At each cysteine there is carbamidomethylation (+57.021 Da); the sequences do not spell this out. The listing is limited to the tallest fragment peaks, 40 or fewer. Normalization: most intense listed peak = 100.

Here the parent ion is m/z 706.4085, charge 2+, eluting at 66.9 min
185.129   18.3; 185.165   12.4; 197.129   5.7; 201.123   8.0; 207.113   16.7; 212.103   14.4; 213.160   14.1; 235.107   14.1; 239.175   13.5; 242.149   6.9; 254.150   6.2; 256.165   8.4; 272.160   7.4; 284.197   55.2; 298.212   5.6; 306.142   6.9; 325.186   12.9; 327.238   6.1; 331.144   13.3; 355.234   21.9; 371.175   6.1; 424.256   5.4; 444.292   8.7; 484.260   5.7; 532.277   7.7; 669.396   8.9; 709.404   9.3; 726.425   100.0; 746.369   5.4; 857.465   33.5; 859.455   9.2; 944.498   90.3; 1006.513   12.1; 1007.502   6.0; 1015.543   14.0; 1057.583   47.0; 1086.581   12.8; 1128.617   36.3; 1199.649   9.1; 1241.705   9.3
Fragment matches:
  532.277 y4
  746.369 y6 +VD
  859.455 y7 +L
  1015.543 y9 +GV
  1086.581 y10 +A
  213.160 b2 +VI
  185.165 a2
ID: VILAGVLVDEVER
Probability correct: 0.90
Molecular formula: C63H110N16O20
Calculated mass: 1410.8082 Da
Intensity explained: 11%
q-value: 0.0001
Protein match: DUF4139 domain-containing protein (LMXM_08_29_2100, E9ALL3)
Protein positions: 87-99

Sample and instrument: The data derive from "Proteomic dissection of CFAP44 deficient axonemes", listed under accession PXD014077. Organism of origin: Leishmania mexicana MHOM/GT/2001/U1103. Recorded for this sample: strain: MHOM/GT/2001/U1103 Cas9 T7; material: flagellar skeletons (axonemes) of promastigotes; genotype: parental (Cas9 T7); extract: detergent- and salt-insoluble flagellar skeleton fraction. Digested with trypsin. Fragmentation by HCD; spectra measured on Q Exactive.